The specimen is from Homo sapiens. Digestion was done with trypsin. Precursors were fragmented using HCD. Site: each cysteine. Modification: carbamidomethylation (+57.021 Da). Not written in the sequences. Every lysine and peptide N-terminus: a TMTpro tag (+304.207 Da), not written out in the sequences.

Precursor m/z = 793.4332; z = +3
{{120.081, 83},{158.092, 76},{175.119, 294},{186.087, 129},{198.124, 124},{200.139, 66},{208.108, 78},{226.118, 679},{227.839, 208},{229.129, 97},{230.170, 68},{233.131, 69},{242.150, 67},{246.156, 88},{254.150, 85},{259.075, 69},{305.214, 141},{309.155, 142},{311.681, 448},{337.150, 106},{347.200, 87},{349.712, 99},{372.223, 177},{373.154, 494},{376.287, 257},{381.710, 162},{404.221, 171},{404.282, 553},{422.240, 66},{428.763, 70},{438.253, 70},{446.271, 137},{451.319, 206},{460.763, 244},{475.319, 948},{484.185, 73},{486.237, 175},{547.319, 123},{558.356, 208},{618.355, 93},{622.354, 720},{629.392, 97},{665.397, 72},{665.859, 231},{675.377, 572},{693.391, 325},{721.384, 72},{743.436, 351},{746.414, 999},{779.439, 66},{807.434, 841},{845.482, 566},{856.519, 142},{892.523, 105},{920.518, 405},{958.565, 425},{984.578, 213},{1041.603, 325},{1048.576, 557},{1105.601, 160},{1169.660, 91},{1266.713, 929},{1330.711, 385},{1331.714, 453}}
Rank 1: VAM[Oxidation]ANIQPQM[Oxidation]LVAGATSIAR - almost certain, 99%
PTMs: oxidation on M3 and oxidation on M10
Elemental formula: C95[13C]7H177N27[15N]2O31S2
Monoisotopic mass: 2377.2782 Da
Precursor error: -0.2 ppm
Backbone bonds with an ion: 17 of 19
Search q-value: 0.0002
Source protein: Vinculin (VCL, P18206)
Peak assignments: {"y1 +R": 175.119, "y2 +A": 246.156, "y4 +SI": 446.271, "y5 +T": 547.319, "y6 +A": 618.355, "y7 +G": 675.377, "y8 +A": 746.414, "y9 +V": 845.482, "y10 +L": 958.565, "y11 +M[Oxidation]": 1105.601, "y13 +PQ": 1330.711, "y13++": 665.859, "b1 +V": 404.282, "b2 +A": 475.319, "b3 +M[Oxidation]": 622.354, "b4 +A": 693.391, "b5 +N": 807.434, "b6 +I": 920.518, "b7 +Q": 1048.576, "y1-NH3": 158.092, "y2-NH3": 229.129, "y11-CH4SO": 1041.603, "y12-CH4SO": 1169.660, "y13-CH4SO": 1266.713, "b3-CH4SO": 558.356, "b4-CH4SO": 629.392, "b5-CH4SO": 743.436, "b6-CH4SO": 856.519, "b7-CH4SO": 984.578, "a1": 376.287, "a4": 665.397, "a5": 779.439, "a6": 892.523, "int AN": 186.087, "int QP-CO": 198.124, "int QP": 226.118, "int IQ": 242.150, "int PQM[Oxidation]": 373.154, "int PQM[Oxidation]L": 486.237, "cleaved tag": 305.214, "y13 iso1": 1331.714}